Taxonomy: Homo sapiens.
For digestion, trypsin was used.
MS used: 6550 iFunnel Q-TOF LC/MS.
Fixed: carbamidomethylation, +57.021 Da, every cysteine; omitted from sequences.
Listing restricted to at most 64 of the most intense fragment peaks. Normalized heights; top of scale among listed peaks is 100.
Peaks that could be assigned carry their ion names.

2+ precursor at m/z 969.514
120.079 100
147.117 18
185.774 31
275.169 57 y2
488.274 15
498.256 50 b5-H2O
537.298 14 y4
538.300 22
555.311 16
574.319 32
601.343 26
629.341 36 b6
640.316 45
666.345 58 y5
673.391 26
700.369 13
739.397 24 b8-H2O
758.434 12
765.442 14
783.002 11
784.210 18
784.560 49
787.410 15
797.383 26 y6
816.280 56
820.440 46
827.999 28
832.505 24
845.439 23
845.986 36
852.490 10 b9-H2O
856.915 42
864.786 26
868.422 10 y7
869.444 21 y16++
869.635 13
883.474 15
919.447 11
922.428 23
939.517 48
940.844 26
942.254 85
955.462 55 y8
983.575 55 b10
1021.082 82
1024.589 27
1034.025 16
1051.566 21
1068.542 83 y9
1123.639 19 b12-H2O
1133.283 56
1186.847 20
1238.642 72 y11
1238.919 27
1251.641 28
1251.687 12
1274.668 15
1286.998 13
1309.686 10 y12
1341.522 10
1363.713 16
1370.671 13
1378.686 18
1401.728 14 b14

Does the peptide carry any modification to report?
No, nothing to report.

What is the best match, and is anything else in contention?
SIVSELAGLLSAMEYVQK
Confidence: confident

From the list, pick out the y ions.
y2, y4, y5, y6, y7, y8, y9, y11, y12 and y16.